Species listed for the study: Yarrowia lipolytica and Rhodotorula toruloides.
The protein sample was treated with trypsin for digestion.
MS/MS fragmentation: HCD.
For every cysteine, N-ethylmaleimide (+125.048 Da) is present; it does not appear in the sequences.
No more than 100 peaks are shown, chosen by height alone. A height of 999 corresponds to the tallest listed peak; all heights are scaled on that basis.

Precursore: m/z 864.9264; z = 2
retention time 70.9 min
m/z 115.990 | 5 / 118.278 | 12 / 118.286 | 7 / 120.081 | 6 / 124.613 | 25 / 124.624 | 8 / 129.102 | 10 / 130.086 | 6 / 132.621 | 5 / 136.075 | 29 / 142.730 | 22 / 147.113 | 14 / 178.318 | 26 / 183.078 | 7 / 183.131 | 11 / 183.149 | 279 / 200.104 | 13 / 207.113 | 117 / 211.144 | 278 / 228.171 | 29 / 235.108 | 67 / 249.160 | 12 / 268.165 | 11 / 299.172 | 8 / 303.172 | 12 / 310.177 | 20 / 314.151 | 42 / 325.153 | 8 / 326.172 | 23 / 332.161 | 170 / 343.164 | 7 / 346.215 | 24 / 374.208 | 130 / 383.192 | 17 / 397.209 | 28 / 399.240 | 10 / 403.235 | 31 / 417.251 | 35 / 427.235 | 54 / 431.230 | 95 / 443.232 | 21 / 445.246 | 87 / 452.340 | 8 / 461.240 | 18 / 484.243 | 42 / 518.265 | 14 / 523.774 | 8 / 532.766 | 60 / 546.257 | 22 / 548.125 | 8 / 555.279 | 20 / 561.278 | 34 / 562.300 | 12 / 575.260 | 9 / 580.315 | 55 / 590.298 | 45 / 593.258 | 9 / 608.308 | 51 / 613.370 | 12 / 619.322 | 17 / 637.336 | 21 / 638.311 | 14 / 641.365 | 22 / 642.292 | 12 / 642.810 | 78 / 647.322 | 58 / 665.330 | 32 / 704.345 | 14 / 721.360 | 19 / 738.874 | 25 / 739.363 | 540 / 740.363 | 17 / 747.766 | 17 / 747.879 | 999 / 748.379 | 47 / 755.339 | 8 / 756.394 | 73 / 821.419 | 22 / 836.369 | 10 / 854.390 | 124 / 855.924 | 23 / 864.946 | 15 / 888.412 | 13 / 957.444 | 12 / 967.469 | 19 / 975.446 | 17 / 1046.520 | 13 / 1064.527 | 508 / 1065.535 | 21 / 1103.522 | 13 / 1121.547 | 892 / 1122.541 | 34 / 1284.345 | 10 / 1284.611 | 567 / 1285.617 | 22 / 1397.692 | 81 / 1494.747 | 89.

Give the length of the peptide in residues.
It has 16 residues.

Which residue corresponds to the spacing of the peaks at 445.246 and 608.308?
Observed difference: 163.062. Matching residue: tyrosine (Y). Residue mass: 163.063.

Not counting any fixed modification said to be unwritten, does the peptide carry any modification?
Nope.

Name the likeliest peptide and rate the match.
1) SFPLYGPIDPSASSYK [99%]

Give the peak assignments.
120.08 imm F
129.10 y1-H2O
130.09 y1-NH3
136.08 imm Y
147.11 y1
183.15 int. PL-CO
207.11 a2
211.14 int. PL
235.11 b2
268.17 int. GPI
310.18 y2
314.15 b3-H2O
326.17 int. PID
332.16 b3
343.16 int. PSAS
374.21 int. PLY
383.19 int. GPID
397.21 y3
417.25 a4
427.24 b4-H2O
431.23 int. PLYG
445.25 b4
484.24 y4
532.77 y10(2+)
555.28 y5
561.28 y11(2+)
580.32 a5
590.30 b5-H2O
593.26 int. PSASSY
608.31 b5
637.34 a6
641.37 int. PLYGPI
642.81 y12(2+)
647.32 b6-H2O
665.33 b6
738.87 y14-H2O(2+)
739.36 y7
740.36 y7+i
747.88 y14(2+)
748.38 y14(2+)+i
821.42 y15(2+)
854.39 y8
855.92 prec-H2O(2+)
967.47 y9
1046.52 y10-H2O
1064.53 y10
1065.54 y10+i
1121.55 y11
1122.54 y11+i
1284.61 y12
1285.62 y12+i
1397.69 y13
1494.75 y14

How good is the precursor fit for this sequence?
Calculation gives m/z 864.9276, hence an error of -1.4 ppm.

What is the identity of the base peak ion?
m/z 747.879: y14(2+), the last 14 residues (PLYGPIDPSASSYK), charge 2+.

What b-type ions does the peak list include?
b2, b3, b4, b5 and b6.